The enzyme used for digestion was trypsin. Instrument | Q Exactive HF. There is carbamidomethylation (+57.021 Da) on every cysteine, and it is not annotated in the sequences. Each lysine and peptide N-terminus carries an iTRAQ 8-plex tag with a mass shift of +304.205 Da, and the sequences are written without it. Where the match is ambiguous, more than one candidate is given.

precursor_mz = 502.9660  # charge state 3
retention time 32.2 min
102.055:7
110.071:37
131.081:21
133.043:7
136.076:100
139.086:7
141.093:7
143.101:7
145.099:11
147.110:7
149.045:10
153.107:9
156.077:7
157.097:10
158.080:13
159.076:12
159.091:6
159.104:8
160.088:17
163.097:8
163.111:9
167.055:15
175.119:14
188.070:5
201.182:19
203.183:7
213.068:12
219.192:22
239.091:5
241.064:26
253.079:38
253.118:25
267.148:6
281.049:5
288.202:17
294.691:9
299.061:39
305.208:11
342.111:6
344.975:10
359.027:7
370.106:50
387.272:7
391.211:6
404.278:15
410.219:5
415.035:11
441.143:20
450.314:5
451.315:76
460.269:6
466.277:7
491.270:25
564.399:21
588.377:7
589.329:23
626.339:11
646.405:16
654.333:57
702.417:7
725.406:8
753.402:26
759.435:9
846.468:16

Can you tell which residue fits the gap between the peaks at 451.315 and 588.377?
The match is histidine (H): gap 137.062, residue mass 137.059.

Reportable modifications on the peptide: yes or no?
Nope.

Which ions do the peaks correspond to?
102.055 is Imm-E, 110.071 is Imm-H, 133.043 is Imm-C(cam), 294.691 is y2++, 404.278 is b1, 451.315 is y1, 588.377 is y2, 646.405 is b3

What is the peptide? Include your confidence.
VLEICHK (90%)

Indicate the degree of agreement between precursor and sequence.
Theoretical m/z = 502.9689, thus error = -5.8 ppm.

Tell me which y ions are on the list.
y1 and y2.

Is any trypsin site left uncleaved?
No missed sites.